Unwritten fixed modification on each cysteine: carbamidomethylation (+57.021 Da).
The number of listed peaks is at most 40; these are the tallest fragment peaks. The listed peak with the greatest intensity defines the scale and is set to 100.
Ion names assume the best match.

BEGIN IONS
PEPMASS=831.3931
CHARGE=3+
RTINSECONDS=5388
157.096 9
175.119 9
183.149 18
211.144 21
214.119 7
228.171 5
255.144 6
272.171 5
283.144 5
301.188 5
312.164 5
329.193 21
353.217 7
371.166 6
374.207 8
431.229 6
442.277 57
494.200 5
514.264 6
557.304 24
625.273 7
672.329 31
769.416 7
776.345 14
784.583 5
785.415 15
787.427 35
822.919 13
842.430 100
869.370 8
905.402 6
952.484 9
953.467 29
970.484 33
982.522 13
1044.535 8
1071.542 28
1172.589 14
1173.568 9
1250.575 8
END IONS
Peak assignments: y1 (175.119) | y2 (272.171) | y3 (329.193) | y4 (442.277) | y5 (557.304) | y6 (672.329) | y7 (785.415) | y8 (842.430) | y9 (970.484) | y10 (1071.542) | y11 (1172.589) | b2 (157.096) | b4 (353.217) | b8 (787.427) | y2-NH3 (255.144) | y3-NH3 (312.164) | y9-H2O (952.484) | y9-NH3 (953.467) | b8-H2O (769.416) | a3 (228.171) | int. PL-CO (183.149) | int. PL (211.144) | int. PLY (374.207) | int. PLYG (431.229)
Peptide: GVVPLYGTEDECTTQGLDDLGPR
ID confidence: very high
Modifications: only the fixed ones
Chemical formula: C105H166N28O40S
Calculated monoisotopic mass: 2491.1537 Da
Backbone bonds with an ion: 14 of 22
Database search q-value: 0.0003
Precursor neutral mass: 2491.157 Da

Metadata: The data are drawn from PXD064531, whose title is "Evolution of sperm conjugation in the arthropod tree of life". The sample: organism: Cuerna striata; material: spermatostyles (pooled from several males); extract: SDS-PAGE gel slice, in-gel tryptic digest; fraction: gel slice 3. The proteins were cleaved with trypsin. The instrument used was Orbitrap Fusion Lumos.